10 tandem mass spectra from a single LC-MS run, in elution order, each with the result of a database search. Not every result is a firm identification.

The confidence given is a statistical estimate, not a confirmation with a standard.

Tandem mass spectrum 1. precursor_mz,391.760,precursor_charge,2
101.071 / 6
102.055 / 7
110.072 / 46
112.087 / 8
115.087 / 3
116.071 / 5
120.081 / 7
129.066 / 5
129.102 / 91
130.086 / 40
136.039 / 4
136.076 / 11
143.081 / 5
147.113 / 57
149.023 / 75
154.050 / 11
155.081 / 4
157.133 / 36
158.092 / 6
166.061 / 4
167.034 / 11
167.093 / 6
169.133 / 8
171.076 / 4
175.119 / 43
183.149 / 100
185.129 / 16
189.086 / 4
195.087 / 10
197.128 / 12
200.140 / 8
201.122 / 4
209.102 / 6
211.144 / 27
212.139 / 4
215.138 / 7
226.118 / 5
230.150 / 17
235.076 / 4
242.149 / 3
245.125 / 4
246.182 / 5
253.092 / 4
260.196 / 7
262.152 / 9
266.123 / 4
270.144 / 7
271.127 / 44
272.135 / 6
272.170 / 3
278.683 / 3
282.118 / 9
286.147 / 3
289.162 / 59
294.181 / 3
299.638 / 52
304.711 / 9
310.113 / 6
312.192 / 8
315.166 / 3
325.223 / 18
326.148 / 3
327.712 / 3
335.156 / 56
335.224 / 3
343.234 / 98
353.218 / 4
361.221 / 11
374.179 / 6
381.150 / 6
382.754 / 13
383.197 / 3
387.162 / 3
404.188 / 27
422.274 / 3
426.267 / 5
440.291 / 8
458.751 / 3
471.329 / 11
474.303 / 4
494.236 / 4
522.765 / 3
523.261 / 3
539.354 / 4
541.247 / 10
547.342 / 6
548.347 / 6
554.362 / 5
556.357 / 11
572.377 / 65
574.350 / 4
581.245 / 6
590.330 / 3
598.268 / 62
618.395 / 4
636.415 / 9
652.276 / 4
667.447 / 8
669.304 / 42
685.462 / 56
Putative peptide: PLTKPVK (high)
Calculated monoisotopic mass: 781.5062 Da
Stretches of unproven order: none
Assigned peaks:
183.149 → a2
343.234 → y3
129.102 → y1-H2O
572.377 → y5
147.113 → y1
685.462 → y6
130.086 → y1-NH3
211.144 → b2
325.223 → y3-H2O
382.754 → prec-H2O++
471.329 → y4
636.415 → b6
667.447 → y6-H2O
312.192 → b3
440.291 → b4
246.182 → y2
554.362 → y5-H2O
618.395 → b6-H2O
294.181 → b3-H2O
422.274 → b4-H2O

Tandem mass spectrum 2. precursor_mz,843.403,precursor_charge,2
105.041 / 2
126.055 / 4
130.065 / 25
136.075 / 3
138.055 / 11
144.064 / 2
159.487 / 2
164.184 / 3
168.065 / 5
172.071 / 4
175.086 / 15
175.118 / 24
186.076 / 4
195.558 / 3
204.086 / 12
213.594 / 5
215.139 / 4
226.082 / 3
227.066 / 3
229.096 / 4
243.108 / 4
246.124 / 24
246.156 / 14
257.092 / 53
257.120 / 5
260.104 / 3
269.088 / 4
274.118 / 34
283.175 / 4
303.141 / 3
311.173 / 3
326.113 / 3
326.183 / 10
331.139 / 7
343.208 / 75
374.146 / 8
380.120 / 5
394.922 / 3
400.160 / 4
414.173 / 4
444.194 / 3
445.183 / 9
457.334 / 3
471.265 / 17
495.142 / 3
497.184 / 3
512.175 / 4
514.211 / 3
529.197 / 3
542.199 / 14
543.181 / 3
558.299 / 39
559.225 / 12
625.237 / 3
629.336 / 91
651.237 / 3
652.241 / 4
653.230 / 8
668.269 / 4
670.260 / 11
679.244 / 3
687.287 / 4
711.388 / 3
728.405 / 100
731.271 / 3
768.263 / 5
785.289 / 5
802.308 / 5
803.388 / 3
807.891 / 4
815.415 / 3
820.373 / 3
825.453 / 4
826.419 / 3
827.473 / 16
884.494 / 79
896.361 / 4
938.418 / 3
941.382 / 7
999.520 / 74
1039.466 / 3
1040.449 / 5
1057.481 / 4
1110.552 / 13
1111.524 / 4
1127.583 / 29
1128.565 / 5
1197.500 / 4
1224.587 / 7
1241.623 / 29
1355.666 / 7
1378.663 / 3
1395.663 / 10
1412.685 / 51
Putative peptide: AW[+15.9949]GNNQDGVVASQPAR (fairly high)
Calculated monoisotopic mass: 1684.7917 Da
Stretches of unproven order: none
Assigned peaks:
728.405 → y7
629.336 → y6
884.494 → y9
343.208 → y3
999.520 → y10
1412.685 → y14
558.299 → y5
274.118 → b2
1127.583 → y11
1241.623 → y12
175.118 → y1
246.124 → a2
471.265 → y4
827.473 → y8
542.199 → b5-NH3
246.156 → y2
1110.552 → y11-NH3
559.225 → b5
670.260 → b6-NH3
326.183 → y3-NH3
1395.663 → y14-NH3
445.183 → b4
374.146 → internal W[+15.9949]GN
941.382 → b9-NH3
1355.666 → y13
1224.587 → y12-NH3
331.139 → b3
1040.449 → b10-NH3
802.308 → b7
785.289 → b7-NH3
807.891 → y15++
414.173 → internal GNNQ
687.287 → b6
172.071 → internal GN
243.108 → internal NQ
1039.466 → b10-H2O
260.104 → internal W[+15.9949]G

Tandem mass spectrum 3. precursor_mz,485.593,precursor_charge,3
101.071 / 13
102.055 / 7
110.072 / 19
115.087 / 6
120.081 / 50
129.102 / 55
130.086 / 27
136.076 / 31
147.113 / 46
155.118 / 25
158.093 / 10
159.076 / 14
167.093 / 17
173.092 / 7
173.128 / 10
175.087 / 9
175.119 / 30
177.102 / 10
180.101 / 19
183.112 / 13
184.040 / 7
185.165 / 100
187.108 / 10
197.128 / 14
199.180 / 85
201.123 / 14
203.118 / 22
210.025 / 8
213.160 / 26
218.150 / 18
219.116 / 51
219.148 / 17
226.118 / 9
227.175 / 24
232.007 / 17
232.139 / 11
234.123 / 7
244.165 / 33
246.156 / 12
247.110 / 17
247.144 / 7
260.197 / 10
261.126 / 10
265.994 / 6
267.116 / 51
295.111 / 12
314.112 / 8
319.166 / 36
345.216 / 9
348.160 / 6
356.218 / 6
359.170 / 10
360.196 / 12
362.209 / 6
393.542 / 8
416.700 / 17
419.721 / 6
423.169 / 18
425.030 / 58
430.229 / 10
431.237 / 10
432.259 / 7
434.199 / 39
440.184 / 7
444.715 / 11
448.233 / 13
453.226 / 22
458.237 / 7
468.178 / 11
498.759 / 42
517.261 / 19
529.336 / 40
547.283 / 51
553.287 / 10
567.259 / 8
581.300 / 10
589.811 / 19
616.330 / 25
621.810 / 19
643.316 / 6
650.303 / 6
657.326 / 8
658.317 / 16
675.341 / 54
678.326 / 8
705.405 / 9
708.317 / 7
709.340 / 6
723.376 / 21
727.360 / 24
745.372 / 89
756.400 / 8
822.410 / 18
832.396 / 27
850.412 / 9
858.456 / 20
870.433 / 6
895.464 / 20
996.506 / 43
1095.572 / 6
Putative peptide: VIM[+15.9949]VTGDH[+57.0215]PITAK (fairly high)
Calculated monoisotopic mass: 1453.7599 Da
Stretches of unproven order: V1-I2, P9-T11
Assigned peaks:
185.165 → a2
129.102 → y1-H2O
147.113 → y1
996.506 → y9
498.759 → y9++
529.336 → y5
130.086 → y1-NH3
213.160 → b2
895.464 → y8
110.072 → imm H
589.811 → y11-CH4SO++
621.810 → y11++
218.150 → y2
201.123 → y2-NH3
448.233 → y8++
360.196 → b3
705.405 → y6-H2O
1095.572 → y10
362.209 → y6++
419.721 → y7++
348.160 → internal M[+15.9949]VT

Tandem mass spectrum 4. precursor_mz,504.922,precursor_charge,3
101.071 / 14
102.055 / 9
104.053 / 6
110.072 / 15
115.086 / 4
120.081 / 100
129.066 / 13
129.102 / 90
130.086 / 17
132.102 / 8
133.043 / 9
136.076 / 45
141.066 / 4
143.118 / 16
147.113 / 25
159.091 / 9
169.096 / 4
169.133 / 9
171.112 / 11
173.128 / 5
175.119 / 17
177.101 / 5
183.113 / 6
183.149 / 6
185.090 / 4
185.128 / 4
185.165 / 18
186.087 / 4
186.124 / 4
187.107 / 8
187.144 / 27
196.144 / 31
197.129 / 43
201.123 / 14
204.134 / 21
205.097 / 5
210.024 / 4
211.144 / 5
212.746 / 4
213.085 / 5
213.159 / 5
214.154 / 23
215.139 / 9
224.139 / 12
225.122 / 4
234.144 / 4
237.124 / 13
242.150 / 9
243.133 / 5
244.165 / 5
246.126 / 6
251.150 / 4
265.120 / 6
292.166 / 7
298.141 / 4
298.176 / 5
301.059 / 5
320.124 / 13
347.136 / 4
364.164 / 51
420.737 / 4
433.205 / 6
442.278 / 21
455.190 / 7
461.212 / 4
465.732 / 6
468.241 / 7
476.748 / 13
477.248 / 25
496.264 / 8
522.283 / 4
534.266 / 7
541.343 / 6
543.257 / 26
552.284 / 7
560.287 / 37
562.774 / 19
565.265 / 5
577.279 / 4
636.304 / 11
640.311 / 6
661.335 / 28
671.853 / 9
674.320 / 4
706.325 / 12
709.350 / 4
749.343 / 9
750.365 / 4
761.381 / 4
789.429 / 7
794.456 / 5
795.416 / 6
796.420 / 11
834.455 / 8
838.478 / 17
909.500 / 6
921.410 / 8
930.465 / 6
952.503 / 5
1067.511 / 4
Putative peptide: QIFGDYKTT[-18.0106]IC[+57.0215]GK (fairly high)
Calculated monoisotopic mass: 1511.7442 Da
Stretches of unproven order: Q1-I2
Assigned peaks:
120.081 → imm F
129.102 → y1-H2O
364.164 → y3
136.076 → imm Y
197.129 → internal T[-18.0106]I
560.287 → y5
661.335 → y6
543.257 → b5-H2O
147.113 → y1
477.248 → y4
214.154 → a2
204.134 → y2
562.774 → y10++
130.086 → y1-NH3
101.071 → a1
476.748 → y8++
320.124 → internal FGD
706.325 → b6-H2O
224.139 → b2-H2O
636.304 → y11++
169.133 → internal T[-18.0106]I-CO
242.150 → b2
133.043 → imm C(cam)
187.107 → y2-NH3
292.166 → internal YK
789.429 → y7
468.241 → b8-H2O++
534.266 → y9++
433.205 → internal IFGD
952.503 → y8
298.176 → internal TT[-18.0106]I
177.101 → internal FG-CO
205.097 → internal FG
225.122 → b2-NH3
185.090 → internal TT[-18.0106]
347.136 → y3-NH3
186.124 → y2-H2O
1067.511 → y9

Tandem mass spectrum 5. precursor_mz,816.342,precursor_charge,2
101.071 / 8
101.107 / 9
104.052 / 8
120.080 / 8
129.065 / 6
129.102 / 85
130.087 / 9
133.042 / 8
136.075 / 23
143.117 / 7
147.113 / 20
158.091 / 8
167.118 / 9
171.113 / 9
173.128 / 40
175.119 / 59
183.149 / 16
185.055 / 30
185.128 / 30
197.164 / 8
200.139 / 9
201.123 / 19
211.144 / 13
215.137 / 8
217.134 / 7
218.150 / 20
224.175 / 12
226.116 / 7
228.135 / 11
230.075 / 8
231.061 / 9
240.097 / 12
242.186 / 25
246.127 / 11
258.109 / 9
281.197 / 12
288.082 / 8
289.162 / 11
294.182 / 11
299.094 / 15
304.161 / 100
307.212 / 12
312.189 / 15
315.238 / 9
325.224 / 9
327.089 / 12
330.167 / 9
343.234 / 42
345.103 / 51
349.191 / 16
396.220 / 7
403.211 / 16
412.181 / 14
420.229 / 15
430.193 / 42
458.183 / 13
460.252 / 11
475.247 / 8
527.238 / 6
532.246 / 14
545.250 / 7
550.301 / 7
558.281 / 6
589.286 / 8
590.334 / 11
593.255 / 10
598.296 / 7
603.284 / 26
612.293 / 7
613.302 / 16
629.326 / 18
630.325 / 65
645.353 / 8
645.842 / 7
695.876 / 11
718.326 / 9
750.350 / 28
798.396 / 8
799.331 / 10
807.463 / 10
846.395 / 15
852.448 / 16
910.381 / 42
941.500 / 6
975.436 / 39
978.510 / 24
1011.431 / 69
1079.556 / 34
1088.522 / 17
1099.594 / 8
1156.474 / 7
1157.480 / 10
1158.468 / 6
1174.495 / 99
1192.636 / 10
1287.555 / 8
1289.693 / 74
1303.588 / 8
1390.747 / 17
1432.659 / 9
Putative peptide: N[+0.9840]DGGIYTC[+57.0215]FAENNR (high)
Calculated monoisotopic mass: 1630.6682 Da
Stretches of unproven order: N1-D2, E11-N12
Assigned peaks:
1174.495 → y9
1011.431 → y8
175.119 → y1
345.103 → b4
910.381 → y7
430.193 → a5
750.350 → y6
603.284 → y5
136.075 → imm Y
532.246 → y4
458.183 → b5
327.089 → b4-H2O
228.135 → internal GGI
289.162 → y2
1157.480 → y9-H2O 13C
231.061 → b2
288.082 → b3
120.080 → imm F
230.075 → internal DGG
158.091 → y1-NH3
133.042 → imm C(cam)
1156.474 → y9-H2O

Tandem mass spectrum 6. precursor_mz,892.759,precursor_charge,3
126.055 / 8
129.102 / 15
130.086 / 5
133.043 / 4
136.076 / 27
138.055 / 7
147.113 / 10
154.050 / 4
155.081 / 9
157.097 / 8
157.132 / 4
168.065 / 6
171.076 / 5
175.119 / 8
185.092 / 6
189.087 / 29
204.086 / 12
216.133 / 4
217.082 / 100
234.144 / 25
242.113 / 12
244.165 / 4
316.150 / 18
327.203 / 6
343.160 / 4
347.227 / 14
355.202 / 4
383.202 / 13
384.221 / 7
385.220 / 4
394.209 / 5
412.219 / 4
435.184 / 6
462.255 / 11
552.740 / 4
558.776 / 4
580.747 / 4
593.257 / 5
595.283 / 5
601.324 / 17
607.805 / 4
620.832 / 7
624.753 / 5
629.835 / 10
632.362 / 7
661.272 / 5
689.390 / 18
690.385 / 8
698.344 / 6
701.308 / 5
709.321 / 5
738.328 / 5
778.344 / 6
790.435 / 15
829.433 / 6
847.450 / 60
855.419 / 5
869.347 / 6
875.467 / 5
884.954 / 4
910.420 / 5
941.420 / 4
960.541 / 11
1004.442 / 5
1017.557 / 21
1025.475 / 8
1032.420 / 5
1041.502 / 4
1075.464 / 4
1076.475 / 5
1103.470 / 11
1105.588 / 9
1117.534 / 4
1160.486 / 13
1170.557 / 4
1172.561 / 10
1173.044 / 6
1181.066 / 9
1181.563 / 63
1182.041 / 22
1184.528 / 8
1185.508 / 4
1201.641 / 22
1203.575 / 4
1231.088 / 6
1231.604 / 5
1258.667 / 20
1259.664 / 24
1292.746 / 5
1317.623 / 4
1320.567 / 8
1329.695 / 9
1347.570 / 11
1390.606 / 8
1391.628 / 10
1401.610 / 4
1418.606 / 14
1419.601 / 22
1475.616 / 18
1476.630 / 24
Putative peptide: SEVPERPN[+0.9840]NC[+57.0215]YAGPSGLGTGGLDISK (fairly high); else SEVPERPNN[+0.9840]C[+57.0215]YAGPSGLGTGGLDISK (very low)
The doubt is over which residue is modified.
Calculated monoisotopic mass: 2675.2497 Da
Stretches of unproven order: S1-E2, P4-R6, N9-Y11, P14-S15, G21-L22
Assigned peaks for the first candidate:
217.082 → b2
847.450 → y9
189.087 → a2
136.076 → imm Y
234.144 → y2
1259.664 → y14 13C
1476.630 → b13 13C
1419.601 → b12 13C
1201.641 → y13
1017.557 → y11
1258.667 → y14
689.390 → y7
316.150 → b3
1475.616 → b13
601.324 → y13++
129.102 → y1-H2O
790.435 → y8
1418.606 → b12
347.227 → y3
383.202 → internal PER
242.113 → internal GPS
1347.570 → b11
462.255 → y4
960.541 → y10
147.113 → y1
1172.561 → y23-NH3++
629.835 → y14++
1329.695 → y15
155.081 → internal GP
1181.066 → y23++
1390.606 → a12
157.097 → internal PS-CO
620.832 → y14-H2O++
632.362 → y6
829.433 → y9-H2O
185.092 → internal PS
698.344 → b6
709.321 → internal PERPN[+0.9840]N
910.420 → b8
130.086 → y1-NH3
595.283 → internal PERPN[+0.9840]
738.328 → b13++
941.420 → y19++
133.043 → imm C(cam)
216.133 → y2-H2O
343.160 → internal GGLD
412.219 → internal PSGLG

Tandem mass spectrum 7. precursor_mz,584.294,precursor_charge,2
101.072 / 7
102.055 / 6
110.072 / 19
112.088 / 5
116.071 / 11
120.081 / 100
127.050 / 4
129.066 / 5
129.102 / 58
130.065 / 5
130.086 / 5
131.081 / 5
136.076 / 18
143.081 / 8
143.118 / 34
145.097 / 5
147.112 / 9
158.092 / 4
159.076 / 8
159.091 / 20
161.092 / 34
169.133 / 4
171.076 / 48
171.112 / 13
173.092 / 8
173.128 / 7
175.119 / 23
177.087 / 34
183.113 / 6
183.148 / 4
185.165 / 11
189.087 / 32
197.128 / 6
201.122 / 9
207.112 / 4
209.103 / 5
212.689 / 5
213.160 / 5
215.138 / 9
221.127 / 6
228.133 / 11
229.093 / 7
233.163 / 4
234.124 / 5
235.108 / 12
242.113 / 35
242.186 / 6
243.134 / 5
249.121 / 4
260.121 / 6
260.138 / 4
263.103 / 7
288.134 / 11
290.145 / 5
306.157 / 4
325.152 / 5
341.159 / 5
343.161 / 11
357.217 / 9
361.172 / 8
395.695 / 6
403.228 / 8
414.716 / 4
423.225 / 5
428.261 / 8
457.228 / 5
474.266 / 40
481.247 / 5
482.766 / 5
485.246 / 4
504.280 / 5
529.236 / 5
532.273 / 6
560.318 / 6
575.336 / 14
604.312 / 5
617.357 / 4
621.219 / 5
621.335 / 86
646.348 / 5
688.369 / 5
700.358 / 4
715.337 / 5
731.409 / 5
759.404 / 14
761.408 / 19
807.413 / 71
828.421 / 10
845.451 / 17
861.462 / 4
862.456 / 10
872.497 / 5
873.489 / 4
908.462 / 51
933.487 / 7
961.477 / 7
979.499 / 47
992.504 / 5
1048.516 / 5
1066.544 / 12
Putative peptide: TSATWFALS[+27.9949]R (fairly high)
Calculated monoisotopic mass: 1166.5720 Da
Stretches of unproven order: T1-S2
Assigned peaks:
120.081 → imm F
621.335 → y5
807.413 → y6
908.462 → y7
171.076 → b2-H2O
979.499 → y8
474.266 → y4
242.113 → b3-H2O
161.092 → a2
189.087 → b2
175.119 → y1
159.091 → imm W
343.161 → b4-H2O
288.134 → internal TW
173.092 → internal AT
361.172 → b4
403.228 → y3
159.076 → internal SA
260.121 → b3
395.695 → y6-NH3++
604.312 → y5-NH3
145.097 → internal AT-CO
481.247 → y8-H2O++
131.081 → internal SA-CO
290.145 → y2
1048.516 → y9-H2O
529.236 → b5-H2O
112.088 → imm R-NH3
158.092 → y1-NH3
260.138 → internal TW-CO

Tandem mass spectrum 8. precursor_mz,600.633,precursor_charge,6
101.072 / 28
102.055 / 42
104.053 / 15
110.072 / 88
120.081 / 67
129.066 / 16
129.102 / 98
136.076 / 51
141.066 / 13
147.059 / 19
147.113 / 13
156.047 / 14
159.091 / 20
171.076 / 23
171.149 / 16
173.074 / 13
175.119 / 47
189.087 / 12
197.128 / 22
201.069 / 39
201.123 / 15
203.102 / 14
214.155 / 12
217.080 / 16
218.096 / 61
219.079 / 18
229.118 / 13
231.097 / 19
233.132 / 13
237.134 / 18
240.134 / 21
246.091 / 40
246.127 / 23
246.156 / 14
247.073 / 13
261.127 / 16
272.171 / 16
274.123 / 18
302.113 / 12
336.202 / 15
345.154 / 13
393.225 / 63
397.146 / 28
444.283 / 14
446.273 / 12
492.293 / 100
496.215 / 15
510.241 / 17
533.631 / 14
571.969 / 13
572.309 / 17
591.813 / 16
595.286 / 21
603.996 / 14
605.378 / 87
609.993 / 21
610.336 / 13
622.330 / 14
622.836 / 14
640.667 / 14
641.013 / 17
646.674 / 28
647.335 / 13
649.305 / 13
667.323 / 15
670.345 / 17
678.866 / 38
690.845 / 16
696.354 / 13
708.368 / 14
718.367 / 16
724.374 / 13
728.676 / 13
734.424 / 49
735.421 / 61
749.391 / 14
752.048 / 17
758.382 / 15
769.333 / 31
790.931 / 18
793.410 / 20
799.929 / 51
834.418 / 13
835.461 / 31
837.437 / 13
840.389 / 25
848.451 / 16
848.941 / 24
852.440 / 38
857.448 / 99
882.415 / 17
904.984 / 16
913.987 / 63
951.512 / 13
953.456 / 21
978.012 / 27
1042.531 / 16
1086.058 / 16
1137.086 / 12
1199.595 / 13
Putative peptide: AC[+71.0371]VVHGSDLKDMTSEQLDEILRDHTEIVFAR (low)
Assigned peaks:
492.293 → y4
857.448 → y14++
110.072 → imm H
605.378 → y5
120.081 → imm F
913.987 → y15++
393.225 → y3
218.096 → a2
735.421 → y12++
799.929 → y13++
734.424 → y6
175.119 → y1
102.055 → imm E
246.091 → b2
678.866 → y11++
835.461 → y7
101.072 → imm Q
397.146 → internal HGSD
978.012 → y16++
848.941 → y14-NH3++
171.076 → internal TS-H2O
246.127 → internal C[+71.0371]V-CO
953.456 → b9
231.097 → internal TE
274.123 → internal C[+71.0371]V
237.134 → internal VH
219.079 → internal DM-CO
790.931 → y13-H2O++
510.241 → internal RDHT
217.080 → internal SE
848.451 → y14-H2O++
1086.058 → y18++
1042.531 → y17++
904.984 → y15-H2O++
336.202 → internal VVH
104.053 → imm M
201.123 → internal DL-CO
533.631 → y13+++
622.836 → y10++ 13C
622.330 → y10++
203.102 → internal TE-CO
246.156 → y2
229.118 → internal DL
247.073 → internal DM
724.374 → y18+++
571.969 → y14+++
345.154 → b3
189.087 → internal TS

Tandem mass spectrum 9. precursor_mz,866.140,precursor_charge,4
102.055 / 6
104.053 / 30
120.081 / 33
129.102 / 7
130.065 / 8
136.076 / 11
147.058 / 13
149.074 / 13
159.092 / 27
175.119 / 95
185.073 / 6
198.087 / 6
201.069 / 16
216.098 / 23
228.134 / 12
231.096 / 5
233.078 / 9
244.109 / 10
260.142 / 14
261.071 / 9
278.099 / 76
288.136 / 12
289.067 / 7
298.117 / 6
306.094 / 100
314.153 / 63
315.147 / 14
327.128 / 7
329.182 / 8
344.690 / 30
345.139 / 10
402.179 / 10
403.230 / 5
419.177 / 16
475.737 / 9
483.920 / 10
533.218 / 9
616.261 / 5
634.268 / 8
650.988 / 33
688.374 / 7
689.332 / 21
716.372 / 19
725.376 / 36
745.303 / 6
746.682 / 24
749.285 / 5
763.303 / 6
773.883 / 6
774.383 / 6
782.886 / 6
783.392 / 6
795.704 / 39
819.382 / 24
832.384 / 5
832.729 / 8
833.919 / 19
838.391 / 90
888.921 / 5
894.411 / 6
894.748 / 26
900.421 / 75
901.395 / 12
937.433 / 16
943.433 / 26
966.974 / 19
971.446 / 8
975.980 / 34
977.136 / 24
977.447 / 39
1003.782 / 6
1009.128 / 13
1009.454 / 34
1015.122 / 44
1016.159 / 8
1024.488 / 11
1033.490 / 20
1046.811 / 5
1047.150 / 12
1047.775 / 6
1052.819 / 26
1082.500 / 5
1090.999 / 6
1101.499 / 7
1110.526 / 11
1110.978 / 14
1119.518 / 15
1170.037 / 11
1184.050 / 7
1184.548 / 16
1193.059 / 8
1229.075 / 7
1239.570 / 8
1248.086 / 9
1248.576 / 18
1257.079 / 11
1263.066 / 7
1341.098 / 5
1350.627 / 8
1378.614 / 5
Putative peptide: MC[+71.0371]INTEWGAFGDDGSLEDIRTEFDRELDR (medium)
Assigned peaks:
306.094 → b2
175.119 → y1
838.391 → y22+++
278.099 → a2
900.421 → y23+++
1015.122 → y26+++
795.704 → y20+++
725.376 → y11++
975.980 → y16++
650.988 → y16+++
120.081 → imm F
104.053 → imm M
344.690 → y5++
159.092 → imm W
1052.819 → y27+++
943.433 → y24+++
746.682 → y19+++
819.382 → y21+++
216.098 → internal NT
689.332 → y17+++
1033.490 → y17++
966.974 → y16-H2O++
716.372 → y11-H2O++
1248.576 → y22-NH3++
419.177 → b3
1184.548 → y20-NH3++
1119.518 → y19++
315.147 → internal WGA
260.142 → internal C[+71.0371]I-CO
288.136 → internal C[+71.0371]I
228.134 → internal IN
1257.079 → y22++
1024.488 → y17-H2O++
402.179 → internal C[+71.0371]IN
345.139 → internal NTE
483.920 → y11+++
244.109 → internal WG
1248.086 → y22-H2O++
475.737 → y7++
533.218 → b4
634.268 → b5
329.182 → internal INT
1193.059 → y20++
327.128 → internal NTE-H2O
1184.050 → y20-H2O++
688.374 → y5
745.303 → b6-H2O
198.087 → internal NT-H2O
774.383 → y12-NH3++
783.392 → y12++ 13C
773.883 → y12-H2O++
102.055 → imm E
1090.999 → y18++
782.886 → y12++
403.230 → y3
616.261 → b5-H2O
231.096 → internal TE
1082.500 → y18-NH3++

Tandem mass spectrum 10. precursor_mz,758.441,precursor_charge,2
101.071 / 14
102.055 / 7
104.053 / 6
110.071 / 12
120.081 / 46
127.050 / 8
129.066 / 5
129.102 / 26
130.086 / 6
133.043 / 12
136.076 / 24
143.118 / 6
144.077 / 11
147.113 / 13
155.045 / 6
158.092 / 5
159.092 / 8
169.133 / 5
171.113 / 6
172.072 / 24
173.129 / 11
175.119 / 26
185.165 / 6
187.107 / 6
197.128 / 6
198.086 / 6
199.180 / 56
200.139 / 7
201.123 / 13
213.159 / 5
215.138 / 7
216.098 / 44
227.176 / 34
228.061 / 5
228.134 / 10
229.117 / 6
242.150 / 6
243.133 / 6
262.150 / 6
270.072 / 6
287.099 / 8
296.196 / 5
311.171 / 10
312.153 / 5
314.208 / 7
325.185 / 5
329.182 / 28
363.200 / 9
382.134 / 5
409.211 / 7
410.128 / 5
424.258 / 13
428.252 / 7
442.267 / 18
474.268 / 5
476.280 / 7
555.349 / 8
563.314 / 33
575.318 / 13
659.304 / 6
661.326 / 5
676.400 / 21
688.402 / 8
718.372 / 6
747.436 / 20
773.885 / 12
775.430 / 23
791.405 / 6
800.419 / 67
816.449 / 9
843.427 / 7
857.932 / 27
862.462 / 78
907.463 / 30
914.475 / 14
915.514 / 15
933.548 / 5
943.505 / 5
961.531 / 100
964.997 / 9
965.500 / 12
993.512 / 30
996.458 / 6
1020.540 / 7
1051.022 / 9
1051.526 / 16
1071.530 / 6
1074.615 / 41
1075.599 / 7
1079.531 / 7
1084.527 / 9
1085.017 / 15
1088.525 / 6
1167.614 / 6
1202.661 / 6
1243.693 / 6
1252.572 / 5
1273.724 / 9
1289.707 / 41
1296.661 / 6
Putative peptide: LISQIVSSITAS[+27.9949]LR (fairly high)
Calculated monoisotopic mass: 1514.8668 Da
Stretches of unproven order: A11-L13
Assigned peaks:
961.531 → y9
862.462 → y8
199.180 → a2
1289.707 → y12
1074.615 → y10
227.176 → b2
329.182 → internal ISQ
175.119 → y1
775.430 → y7
442.267 → b4
101.071 → imm Q
575.318 → y5
424.258 → b4-H2O
311.171 → internal ISQ-H2O
688.402 → y6
555.349 → b5
428.252 → internal SQIV
314.208 → b3
296.196 → b3-H2O
474.268 → y4
158.092 → y1-NH3

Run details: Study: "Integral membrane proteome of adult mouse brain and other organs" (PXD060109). The sample originates from Mus musculus. Sample conditions: genotype: wild type; material: forebrain; extract: integral membrane fraction (carbonate-extracted); time: adult. Proteolysis: trypsin.